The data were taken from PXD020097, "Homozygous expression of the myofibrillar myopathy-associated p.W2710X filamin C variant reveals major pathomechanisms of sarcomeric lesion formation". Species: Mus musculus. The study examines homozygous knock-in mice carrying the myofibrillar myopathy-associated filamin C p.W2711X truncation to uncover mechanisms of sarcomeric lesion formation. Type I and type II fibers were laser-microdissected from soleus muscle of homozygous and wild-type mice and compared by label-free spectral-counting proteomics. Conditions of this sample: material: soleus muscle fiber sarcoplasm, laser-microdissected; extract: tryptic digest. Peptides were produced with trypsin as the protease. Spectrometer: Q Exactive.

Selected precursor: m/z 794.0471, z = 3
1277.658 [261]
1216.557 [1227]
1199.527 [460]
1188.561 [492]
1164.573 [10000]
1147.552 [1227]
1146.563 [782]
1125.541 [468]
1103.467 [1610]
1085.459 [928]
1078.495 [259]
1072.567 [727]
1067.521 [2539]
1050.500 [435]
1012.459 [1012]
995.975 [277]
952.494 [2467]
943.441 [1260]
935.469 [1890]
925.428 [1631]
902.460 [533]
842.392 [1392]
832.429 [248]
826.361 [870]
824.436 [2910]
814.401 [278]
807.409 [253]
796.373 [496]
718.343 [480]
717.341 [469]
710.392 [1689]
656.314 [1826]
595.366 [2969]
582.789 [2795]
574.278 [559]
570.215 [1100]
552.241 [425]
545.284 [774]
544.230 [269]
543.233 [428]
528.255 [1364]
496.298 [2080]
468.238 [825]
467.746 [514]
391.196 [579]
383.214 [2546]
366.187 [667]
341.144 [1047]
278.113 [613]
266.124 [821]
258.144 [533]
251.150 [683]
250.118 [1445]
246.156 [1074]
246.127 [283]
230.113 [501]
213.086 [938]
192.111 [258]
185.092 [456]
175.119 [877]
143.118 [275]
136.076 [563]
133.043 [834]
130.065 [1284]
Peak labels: 175.119 y1 +R, 246.156 y2 +A, 383.214 y3 +H, 192.111 y3(2+), 496.298 y4 +I, 595.366 y5 +V, 710.392 y6 +D, 824.436 y7 +N, 952.494 y8 +Q, 1067.521 y9 +D, 1164.573 y10 +P, 582.789 y10(2+), 1277.658 y11 +L, 278.113 b2 +NY, 391.196 b3 +L, 528.255 b4 +H, 656.314 b5 +Q, 842.392 b6 +W, 943.441 b7 +T, 1103.467 b8 +C[Carbamidomethyl], 552.241 b8(2+), 1216.557 b9 +L, 366.187 y3-NH3, 807.409 y7-NH3, 935.469 y8-NH3, 467.746 y8-H2O(2+), 468.238 y8-NH3(2+), 1050.500 y9-NH3, 1146.563 y10-H2O, 1147.552 y10-NH3, 574.278 y10-NH3(2+), 925.428 b7-H2O, 1085.459 b8-H2O, 543.233 b8-H2O(2+), 1199.527 b9-NH3, 250.118 a2, 814.401 a6, 1188.561 a9, 185.092 internal-PD-CO, 213.086 internal-PD, 251.150 internal-LH, 266.124 internal-HQ, 341.144 internal-PDQ, 570.215 internal-PDQND, 133.043 Imm-C(cam), 136.076 Imm-Y
Candidates, best first: {"NYLHQWTC[Carbamidomethyl]LPDQNDVIHAR": 0.99}
Modifications: carbamidomethylation on C8
Calculated mass: 2379.1178 Da
Mass error: +0.7 ppm
Bonds covered: 17 of 18
From protein: Nebulin (Neb, A0A571BF58)
Taxon: Mus musculus
Residues the ladder does not order: N1-Y2